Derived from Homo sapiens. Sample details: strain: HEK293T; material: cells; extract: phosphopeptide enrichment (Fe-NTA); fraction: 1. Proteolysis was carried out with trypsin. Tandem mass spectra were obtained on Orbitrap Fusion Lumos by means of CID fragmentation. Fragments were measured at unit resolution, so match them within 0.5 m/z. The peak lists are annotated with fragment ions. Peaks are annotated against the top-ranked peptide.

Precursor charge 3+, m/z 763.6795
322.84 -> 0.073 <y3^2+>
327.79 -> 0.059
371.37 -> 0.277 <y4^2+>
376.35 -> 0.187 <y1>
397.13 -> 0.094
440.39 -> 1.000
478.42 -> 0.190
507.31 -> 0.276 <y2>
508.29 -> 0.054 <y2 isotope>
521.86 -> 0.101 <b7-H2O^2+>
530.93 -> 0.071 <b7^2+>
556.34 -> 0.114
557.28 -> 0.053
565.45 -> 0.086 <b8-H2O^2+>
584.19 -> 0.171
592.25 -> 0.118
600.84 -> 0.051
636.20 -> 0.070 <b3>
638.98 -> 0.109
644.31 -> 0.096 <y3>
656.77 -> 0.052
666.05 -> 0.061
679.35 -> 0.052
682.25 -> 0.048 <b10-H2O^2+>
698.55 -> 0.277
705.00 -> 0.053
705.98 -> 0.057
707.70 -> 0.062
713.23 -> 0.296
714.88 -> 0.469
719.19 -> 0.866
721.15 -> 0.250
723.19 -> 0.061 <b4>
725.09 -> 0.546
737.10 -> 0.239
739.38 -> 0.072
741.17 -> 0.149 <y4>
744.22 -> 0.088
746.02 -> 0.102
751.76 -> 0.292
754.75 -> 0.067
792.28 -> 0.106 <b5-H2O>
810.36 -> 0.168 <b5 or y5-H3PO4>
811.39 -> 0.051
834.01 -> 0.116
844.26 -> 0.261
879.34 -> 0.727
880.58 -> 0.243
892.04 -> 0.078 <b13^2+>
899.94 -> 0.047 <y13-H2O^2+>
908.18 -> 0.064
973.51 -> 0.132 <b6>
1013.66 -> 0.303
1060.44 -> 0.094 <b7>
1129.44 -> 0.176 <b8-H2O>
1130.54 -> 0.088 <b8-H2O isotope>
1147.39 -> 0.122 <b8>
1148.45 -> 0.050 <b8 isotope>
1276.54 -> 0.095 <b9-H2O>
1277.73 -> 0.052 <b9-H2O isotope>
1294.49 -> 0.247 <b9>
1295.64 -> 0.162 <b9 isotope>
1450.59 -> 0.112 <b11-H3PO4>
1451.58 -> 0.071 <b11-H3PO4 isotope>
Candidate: [TMT6plex]-ENYSSYSSFSS[Phospho]PHMK[TMT6plex]
Certainty: uncertain
Other contenders: [TMT6plex]-ENYSSYSSFS[Phospho]SPHMK[TMT6plex] - uncertain
Too few site-determining ions to place the modification firmly.
Organism: Homo sapiens
Precursor neutral mass: 2288.017 Da